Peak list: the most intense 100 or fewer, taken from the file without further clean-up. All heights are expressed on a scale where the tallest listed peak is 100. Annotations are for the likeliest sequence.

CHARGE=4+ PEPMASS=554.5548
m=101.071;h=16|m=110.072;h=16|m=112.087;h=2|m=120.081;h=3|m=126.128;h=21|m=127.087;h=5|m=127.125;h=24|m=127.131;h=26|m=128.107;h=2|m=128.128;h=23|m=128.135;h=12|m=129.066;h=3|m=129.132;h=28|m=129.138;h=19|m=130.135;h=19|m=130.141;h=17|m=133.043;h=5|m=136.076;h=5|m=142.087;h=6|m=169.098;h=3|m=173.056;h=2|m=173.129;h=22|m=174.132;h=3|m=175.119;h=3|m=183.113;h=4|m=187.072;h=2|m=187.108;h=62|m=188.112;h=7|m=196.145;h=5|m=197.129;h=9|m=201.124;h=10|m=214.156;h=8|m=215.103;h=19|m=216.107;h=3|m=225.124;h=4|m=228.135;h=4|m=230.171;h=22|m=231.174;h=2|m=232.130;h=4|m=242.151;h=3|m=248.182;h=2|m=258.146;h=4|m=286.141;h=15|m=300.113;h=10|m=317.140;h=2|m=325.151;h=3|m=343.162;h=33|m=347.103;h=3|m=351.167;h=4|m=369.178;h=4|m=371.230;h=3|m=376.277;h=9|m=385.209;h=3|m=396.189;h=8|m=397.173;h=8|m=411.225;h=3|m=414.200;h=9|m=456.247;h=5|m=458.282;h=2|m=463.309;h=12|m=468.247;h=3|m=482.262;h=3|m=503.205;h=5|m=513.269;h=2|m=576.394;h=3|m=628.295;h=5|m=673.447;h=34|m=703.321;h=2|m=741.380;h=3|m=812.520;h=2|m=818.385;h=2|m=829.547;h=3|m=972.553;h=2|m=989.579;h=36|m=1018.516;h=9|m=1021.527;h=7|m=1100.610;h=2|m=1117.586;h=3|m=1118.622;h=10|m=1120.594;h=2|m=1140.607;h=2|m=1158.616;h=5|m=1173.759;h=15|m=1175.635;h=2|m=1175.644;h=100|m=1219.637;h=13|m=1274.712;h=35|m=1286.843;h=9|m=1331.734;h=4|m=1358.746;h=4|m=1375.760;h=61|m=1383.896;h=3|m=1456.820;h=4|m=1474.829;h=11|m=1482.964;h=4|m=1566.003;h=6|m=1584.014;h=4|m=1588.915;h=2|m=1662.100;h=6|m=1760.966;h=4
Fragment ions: y8 at 1175.644; a2 at 187.108; y10 at 1375.760; y6 at 989.579; y9 at 1274.712; y4 at 673.447; b3 at 343.162; tag reporter at 129.132; tag reporter at 127.131; tag reporter at 127.125; tag reporter at 128.128; VT-28 internal at 173.129; tag ion at 230.171; tag reporter at 126.128; b2 at 215.103; tag reporter at 129.138; tag reporter at 130.135; tag reporter at 130.141; imm Q at 101.071; IGD internal at 286.141; tag reporter at 128.135; y2 at 463.309; y11 at 1474.829; VT internal at 201.124; y7 at 1118.622; QIGD internal at 414.200; y1 at 376.277; QI-28 internal at 214.156; a2 13C at 188.112; b4 at 456.247; imm C(cam) at 133.043; GEC(+57.02)R internal at 503.205; b6 at 628.295; y8-17 at 1158.616; y11-18 at 1456.820; VQ internal at 228.135; VT-18 internal at 183.113; TVG internal at 258.146; y3 at 576.394; QI internal at 242.151; y5 at 829.547; b7 at 741.380; VT-28 internal 13C at 174.132; GEC(+57.02) internal at 347.103; GDIV internal at 385.209; b2 13C at 216.107; b3-18 at 325.151; GE internal at 187.072; C(+57.02)R internal at 317.140; imm R-17 at 112.087; y6-17 at 972.553; b5 at 513.269; y5-17 at 812.520; y7-18 at 1100.610; GD internal at 173.056; tag ion 13C at 231.174
Peptide: DVQIGDIVTVGEC(+57.02)RPLSK(+229.16)
Probability correct: 99%
Chemical formula: C92[13C]4H164N25[15N]O31S
Theoretical neutral mass: 2214.1881 Da
Precursor mass error: +0.9 ppm
Explained intensity: 79%
Bonds covered: 16 of 17
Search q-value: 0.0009
Organism: Homo sapiens
Measured neutral mass: 2214.190 Da

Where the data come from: The sample derives from Homo sapiens. The sample: strain: iPSC line with NKX2-1 GFP and SFTPC tdTomato reporters; material: iPSC-derived alveolar epithelial type 2 cells; genotype: doxycycline-inducible KRAS G12D in AAVS1; extract: whole proteome; tmt mix: doxycycline vs vehicle. Proteins were digested with trypsin. The data come from Q Exactive HF-X. Where isotope peaks gave a fragment's charge, it was converted to its singly charged m/z.